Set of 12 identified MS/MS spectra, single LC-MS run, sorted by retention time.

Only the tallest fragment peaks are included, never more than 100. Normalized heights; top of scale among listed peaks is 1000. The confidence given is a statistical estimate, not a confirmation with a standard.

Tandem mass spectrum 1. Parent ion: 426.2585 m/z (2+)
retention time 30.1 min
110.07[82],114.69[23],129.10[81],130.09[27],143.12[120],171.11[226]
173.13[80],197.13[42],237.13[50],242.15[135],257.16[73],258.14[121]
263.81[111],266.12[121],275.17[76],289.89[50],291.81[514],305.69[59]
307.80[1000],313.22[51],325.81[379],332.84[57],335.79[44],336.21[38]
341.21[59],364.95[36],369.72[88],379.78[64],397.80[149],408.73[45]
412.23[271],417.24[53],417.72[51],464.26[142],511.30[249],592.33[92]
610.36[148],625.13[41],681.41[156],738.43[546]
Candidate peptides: {"LGAVVHQK": 0.99}
Mass error: -0.0 ppm | Intensity explained: 49% | Backbone bonds with an ion: 6 of 7 | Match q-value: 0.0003
Interpreted peaks:
mz,ion
275.17,y2
412.23,y3
511.30,y4
610.36,y5
305.69,y5^2+
681.41,y6
341.21,y6^2+
738.43,y7
369.72,y7^2+
171.11,b2
242.15,b3
129.10,y1-H2O
130.09,y1-NH3
257.16,y2-H2O
258.14,y2-NH3
143.12,a2
237.13,internal VH
266.12,internal HQ
464.26,internal VVHQ
110.07,H immonium

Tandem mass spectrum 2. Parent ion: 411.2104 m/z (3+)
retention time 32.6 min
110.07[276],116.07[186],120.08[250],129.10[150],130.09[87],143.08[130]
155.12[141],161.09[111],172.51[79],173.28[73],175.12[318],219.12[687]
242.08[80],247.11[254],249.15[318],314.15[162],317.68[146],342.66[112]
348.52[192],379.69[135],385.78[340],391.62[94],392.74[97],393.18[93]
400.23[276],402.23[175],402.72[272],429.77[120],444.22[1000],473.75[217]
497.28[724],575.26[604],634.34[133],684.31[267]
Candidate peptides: {"STPGSPAHPPGAR": 0.90}
Mass error: -0.9 ppm | Intensity explained: 34% | Backbone bonds with an ion: 6 of 12 | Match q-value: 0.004
Interpreted peaks:
mz,ion
175.12,y1
400.23,y4
497.28,y5
249.15,y5^2+
634.34,y6
317.68,y6^2+
473.75,y10^2+
348.52,y11^3+
161.09,a2
393.18,internal SPAH
110.07,H immonium

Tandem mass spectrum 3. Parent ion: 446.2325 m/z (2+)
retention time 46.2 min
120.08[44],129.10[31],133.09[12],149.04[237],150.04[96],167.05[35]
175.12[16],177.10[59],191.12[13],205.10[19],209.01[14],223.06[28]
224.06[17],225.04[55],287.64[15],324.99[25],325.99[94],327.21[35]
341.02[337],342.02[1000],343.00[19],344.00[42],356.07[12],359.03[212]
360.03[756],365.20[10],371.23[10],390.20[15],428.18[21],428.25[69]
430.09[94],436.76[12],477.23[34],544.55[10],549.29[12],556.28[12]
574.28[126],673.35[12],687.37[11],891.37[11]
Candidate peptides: {"GFIPSNEK": 0.90}
Mass error: +0.7 ppm | Intensity explained: 10% | Backbone bonds with an ion: 4 of 7 | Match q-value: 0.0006
Interpreted peaks:
mz,ion
390.20,y3
477.23,y4
574.28,y5
287.64,y5^2+
687.37,y6
205.10,b2
129.10,y1-H2O
556.28,y5-H2O
177.10,a2
120.08,F immonium

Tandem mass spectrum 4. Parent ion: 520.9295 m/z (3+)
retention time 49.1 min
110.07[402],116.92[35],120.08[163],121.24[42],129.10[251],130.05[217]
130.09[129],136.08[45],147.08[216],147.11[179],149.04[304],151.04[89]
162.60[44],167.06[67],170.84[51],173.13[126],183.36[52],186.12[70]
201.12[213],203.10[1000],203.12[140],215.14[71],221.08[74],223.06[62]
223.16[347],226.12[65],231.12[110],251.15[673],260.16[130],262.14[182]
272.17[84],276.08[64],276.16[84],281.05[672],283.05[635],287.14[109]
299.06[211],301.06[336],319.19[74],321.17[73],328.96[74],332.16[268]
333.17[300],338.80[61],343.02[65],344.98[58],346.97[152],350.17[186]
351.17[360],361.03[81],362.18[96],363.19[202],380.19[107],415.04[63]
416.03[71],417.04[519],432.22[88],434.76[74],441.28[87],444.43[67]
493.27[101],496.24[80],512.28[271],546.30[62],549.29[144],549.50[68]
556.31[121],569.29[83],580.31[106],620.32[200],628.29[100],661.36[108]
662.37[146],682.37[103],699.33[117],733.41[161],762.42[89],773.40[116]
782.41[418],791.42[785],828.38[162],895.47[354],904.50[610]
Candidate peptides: {"KPSDEAAEISGTVEK": 0.90}
Mass error: -0.8 ppm | Intensity explained: 10% | Backbone bonds with an ion: 6 of 14 | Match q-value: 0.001 | Protein: Peptidyl-prolyl cis-trans isomerase FKBP53 (FKBP53, Q93ZG9)
Interpreted peaks:
mz,ion
147.11,y1
276.16,y2
620.32,y6
733.41,y7
628.29,b6
699.33,b7
350.17,b7^2+
828.38,b8
129.10,y1-H2O
130.09,y1-NH3

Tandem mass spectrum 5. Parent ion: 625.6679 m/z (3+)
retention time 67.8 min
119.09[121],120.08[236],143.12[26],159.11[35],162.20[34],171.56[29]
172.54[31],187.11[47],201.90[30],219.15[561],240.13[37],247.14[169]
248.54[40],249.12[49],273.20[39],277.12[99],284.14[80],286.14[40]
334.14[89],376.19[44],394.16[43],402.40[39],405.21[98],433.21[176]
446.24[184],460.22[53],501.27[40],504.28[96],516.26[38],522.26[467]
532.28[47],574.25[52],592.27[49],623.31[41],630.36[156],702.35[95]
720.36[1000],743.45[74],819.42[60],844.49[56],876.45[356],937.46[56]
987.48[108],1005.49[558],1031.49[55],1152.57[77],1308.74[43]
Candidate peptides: {"KKEDPTSSSATLALPAMK": 0.90}
Mass error: -0.0 ppm | Intensity explained: 11% | Backbone bonds with an ion: 5 of 17 | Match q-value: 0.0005
Interpreted peaks:
mz,ion
446.24,y4
630.36,y6
743.45,y7
844.49,y8
501.27,b4
1031.49,b10
516.26,b10^2+
623.31,b12^2+
Apparently also in the isolation window: VFEGVPTPYDK [z=2] - b2 247.14, b4 433.21, y4 522.26, b5 532.28, y6 720.36, y7 819.42, y8 876.45, y9 1005.49

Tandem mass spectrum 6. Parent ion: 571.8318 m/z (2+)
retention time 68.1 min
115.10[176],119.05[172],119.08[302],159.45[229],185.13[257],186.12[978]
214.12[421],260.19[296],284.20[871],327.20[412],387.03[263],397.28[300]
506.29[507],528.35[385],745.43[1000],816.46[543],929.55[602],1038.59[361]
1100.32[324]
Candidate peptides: {"NVLAPAAPYVK": 0.90}
Mass error: -0.4 ppm | Intensity explained: 67% | Backbone bonds with an ion: 4 of 10 | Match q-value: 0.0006
Interpreted peaks:
mz,ion
506.29,y4
745.43,y7
816.46,y8
929.55,y9
214.12,b2
327.20,b3
186.12,a2
185.13,internal LA
284.20,internal VLA

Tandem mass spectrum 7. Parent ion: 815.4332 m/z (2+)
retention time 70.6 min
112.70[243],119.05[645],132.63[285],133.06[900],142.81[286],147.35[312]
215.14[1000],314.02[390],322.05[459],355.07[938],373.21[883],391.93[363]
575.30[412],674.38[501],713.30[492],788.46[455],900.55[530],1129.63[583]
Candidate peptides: {"EIEETQIIVTTPEK": 0.90}
Mass error: +0.6 ppm | Intensity explained: 45% | Backbone bonds with an ion: 5 of 13 | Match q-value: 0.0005
Interpreted peaks:
mz,ion
373.21,y3
575.30,y5
674.38,y6
900.55,y8
1129.63,y10
713.30,b6-NH3
215.14,a2

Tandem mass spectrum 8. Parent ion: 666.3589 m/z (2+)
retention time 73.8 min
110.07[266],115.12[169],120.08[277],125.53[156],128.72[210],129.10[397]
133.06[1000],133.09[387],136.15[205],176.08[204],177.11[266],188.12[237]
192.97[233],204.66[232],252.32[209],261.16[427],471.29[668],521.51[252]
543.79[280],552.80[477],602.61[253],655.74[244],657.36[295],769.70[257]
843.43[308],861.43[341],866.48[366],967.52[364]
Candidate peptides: {"GVAHTFFTPLNK": 0.90}
Mass error: -0.1 ppm | Intensity explained: 43% | Backbone bonds with an ion: 5 of 11 | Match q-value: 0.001
Interpreted peaks:
mz,ion
261.16,y2
471.29,y4
866.48,y7
967.52,y8
552.80,y9^2+
861.43,b8
543.79,y9-H2O^2+
129.10,a2
110.07,H immonium
120.08,F immonium

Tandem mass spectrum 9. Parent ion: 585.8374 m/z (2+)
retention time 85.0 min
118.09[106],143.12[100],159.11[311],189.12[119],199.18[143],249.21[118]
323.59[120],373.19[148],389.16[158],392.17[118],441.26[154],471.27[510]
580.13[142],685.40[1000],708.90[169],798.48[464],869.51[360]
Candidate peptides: {"LGMALTIPQAR": 0.90}
Mass error: +1.0 ppm | Intensity explained: 61% | Backbone bonds with an ion: 4 of 10 | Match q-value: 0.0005 | Protein: Small ribosomal subunit protein uS4c (rps4, P56799)
Interpreted peaks:
mz,ion
471.27,y4
685.40,y6
798.48,y7
869.51,y8
373.19,b4
143.12,a2

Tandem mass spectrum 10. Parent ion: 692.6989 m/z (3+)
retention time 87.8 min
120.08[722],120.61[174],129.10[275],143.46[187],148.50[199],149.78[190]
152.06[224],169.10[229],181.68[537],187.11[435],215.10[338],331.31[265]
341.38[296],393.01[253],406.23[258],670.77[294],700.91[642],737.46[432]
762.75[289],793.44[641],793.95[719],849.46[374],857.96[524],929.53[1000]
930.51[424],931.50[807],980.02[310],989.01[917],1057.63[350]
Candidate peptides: {"VDFENATEIKPEVVVSATK": 0.90}
Mass error: -1.8 ppm | Intensity explained: 68% | Backbone bonds with an ion: 8 of 18 | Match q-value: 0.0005
Interpreted peaks:
mz,ion
406.23,y4
929.53,y9
1057.63,y10
700.91,y13^2+
793.44,y15^2+
857.96,y16^2+
931.50,y17^2+
989.01,y18^2+
215.10,b2
129.10,y1-H2O
849.46,y16-NH3^2+
980.02,y18-H2O^2+
187.11,a2
120.08,F immonium
793.95,y15^2+ isotope

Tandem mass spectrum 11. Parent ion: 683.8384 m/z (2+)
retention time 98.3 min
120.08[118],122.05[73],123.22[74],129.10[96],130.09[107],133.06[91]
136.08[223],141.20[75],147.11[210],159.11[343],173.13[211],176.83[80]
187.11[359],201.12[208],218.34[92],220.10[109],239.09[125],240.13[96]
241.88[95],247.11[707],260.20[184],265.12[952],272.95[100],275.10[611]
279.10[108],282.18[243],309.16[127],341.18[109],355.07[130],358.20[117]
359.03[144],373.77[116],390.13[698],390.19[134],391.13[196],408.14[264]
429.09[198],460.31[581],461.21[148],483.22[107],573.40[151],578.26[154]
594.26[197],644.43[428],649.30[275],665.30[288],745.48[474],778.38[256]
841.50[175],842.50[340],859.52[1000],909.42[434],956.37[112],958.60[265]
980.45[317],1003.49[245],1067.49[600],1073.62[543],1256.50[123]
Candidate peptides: {"LSVSAMLAGM[Oxidation]DQK": 0.98}
Mass error: -0.7 ppm | Intensity explained: 24% | Backbone bonds with an ion: 8 of 12 | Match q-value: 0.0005
Interpreted peaks:
mz,ion
147.11,y1
594.26,y5
665.30,y6
778.38,y7
909.42,y8
980.45,y9
1067.49,y10
201.12,b2
129.10,y1-H2O
130.09,y1-NH3
1003.49,y10-CH4SO
282.18,b3-H2O
173.13,a2
391.13,internal M[Oxidation]DQ
Apparently also in the isolation window: EYDVNTAISLLK [z=2] - y2 260.20, b3 408.14, y4 460.31, y5 573.40, y6 644.43, y7 745.48, y8 859.52, y9 958.60, y10 1073.62

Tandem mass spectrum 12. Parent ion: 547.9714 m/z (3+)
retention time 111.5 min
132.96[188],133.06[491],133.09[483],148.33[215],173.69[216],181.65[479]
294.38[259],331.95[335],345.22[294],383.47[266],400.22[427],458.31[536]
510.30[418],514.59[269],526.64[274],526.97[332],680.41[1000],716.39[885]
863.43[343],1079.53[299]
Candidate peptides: {"KPANVVAVM[Oxidation]EELVAR": 0.90}
Mass error: +0.2 ppm | Intensity explained: 43% | Backbone bonds with an ion: 6 of 14 | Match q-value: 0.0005
Interpreted peaks:
mz,ion
345.22,y3
458.31,y4
716.39,y6
863.43,y7
510.30,b5
680.41,b7

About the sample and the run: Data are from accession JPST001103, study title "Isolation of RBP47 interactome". Species of origin: Arabidopsis thaliana. The study asks whether the stress granule protein TSN acts as a scaffold for stress granule composition in Arabidopsis. GFP-RBP47 protein complexes were immunoprecipitated from leaves of wild-type and tsn1 tsn2 double knockout plants under normal (23°C) or heat stress (39°C, 60 min) conditions. Free-GFP plants were the control, with two biological replicates. Leaf extracts immunoprecipitated with anti-GFP magnetic beads (µMACS), on-bead trypsin digestion, stage-tip desalting; nanoLC C18 (Waters BEH, 25 cm) on Orbitrap Eclipse, DDA HCD, label-free iBAQ quantification in MaxQuant. Sample conditions: material: leaf; extract: anti-GFP immunoprecipitate, on-bead tryptic digest. The proteins underwent trypsin digestion.